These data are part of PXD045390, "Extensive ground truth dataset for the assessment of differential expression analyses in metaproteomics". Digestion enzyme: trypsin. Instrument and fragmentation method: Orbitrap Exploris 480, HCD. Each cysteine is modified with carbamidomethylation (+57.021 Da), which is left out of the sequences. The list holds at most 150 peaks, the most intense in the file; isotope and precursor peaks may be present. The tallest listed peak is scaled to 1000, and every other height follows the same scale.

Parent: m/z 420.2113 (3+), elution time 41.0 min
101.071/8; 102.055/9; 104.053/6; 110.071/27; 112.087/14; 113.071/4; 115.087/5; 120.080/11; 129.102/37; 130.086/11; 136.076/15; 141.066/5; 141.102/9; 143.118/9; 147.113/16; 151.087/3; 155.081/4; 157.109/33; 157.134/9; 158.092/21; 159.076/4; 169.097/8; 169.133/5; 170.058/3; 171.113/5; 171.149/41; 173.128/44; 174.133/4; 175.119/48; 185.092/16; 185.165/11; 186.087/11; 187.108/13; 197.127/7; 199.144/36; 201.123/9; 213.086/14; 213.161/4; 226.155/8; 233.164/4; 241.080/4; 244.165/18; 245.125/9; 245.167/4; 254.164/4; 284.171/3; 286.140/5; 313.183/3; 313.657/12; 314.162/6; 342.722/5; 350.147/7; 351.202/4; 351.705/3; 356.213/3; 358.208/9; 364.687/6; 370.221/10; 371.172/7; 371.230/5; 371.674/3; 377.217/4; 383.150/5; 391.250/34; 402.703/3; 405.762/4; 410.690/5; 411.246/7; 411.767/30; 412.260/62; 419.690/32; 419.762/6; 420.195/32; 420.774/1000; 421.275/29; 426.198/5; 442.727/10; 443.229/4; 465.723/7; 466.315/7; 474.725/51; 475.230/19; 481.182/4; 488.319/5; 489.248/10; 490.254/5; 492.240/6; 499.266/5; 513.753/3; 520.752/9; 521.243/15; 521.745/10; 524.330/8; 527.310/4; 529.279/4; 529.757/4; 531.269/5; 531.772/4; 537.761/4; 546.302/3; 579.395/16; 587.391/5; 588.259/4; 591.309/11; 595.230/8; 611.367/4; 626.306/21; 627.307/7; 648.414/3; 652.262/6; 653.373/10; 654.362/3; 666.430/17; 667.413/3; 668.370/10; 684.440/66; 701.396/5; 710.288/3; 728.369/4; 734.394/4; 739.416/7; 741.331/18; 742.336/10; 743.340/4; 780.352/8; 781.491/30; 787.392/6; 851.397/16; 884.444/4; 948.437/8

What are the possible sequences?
{"TVQAMHVDTTR": 0.99}

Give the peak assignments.
175.119	y1 +R
377.217	y3 +TT
492.240	y4 +D
591.309	y5 +V
728.369	y6 +H
364.687	y6^2
465.723	y8^2 +AM
529.757	y9^2 +Q
201.123	b2 +TV
157.109	y1-H2O
158.092	y1-NH3
520.752	y9-H2O^2
521.243	y9-NH3^2
173.128	a2
101.071	immonium Q
104.053	immonium M
110.071	immonium H
112.087	immonium R-NH3
174.133	a2 M+1
521.745	y9-NH3^2 M+1
Further peaks fit a co-eluting peptide: RPVLLSR, charge 2, m/z 420.77; its peaks: b4 466.315, y4 488.319, b5 579.395, y5 587.391, b6 666.430, y6 684.440